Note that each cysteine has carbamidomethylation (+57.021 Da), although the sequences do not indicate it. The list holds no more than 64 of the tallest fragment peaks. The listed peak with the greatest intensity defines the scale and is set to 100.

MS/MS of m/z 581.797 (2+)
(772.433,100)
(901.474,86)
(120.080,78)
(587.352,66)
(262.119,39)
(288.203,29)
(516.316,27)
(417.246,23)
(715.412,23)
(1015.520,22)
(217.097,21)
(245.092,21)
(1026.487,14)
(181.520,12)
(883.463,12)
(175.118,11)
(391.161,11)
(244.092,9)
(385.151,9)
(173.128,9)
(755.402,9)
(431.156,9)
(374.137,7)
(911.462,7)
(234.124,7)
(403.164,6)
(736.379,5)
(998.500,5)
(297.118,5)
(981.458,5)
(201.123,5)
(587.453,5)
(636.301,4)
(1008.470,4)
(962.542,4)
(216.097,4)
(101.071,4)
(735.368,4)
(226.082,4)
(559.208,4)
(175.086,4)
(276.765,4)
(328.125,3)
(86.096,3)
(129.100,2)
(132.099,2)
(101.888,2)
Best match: FNEGQAVEIR, high
Calculated monoisotopic mass: 1161.5778 Da | Cleavages seen: 9 of 9 | Protein: Nuclear transport factor 2 (Ntf2) domain-containing protein (TGME49_243960, S8GF98) | Location: 611-620 | Species: Toxoplasma gondii | Observed mass: 1161.579 Da | Order taken from the database: none
Labelled peaks: y1 at 175.118 | y2 at 288.203 | y3 at 417.246 | y4 at 516.316 | y5 at 587.352 | y6 at 715.412 | y7 at 772.433 | y8 at 901.474 | y9 at 1015.520 | b2 at 262.119 | b3 at 391.161 | y7-NH3 at 755.402 | y8-H2O at 883.463 | y9-NH3 at 998.500 | b2-NH3 at 245.092 | b3-NH3 at 374.137 | b4-NH3 at 431.156 | a2 at 234.124 | int. NE-CO at 216.097 | int. NE-H2O at 226.082 | int. NE at 244.092 | imm(L/I) at 86.096 | imm(Q) at 101.071 | imm(F) at 120.080

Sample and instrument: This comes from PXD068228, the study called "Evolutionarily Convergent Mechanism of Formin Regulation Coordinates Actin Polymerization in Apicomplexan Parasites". Sampled organism(s): Toxoplasma gondii ME49. Proteins were proteolysed with trypsin. MS instrument: Orbitrap Eclipse.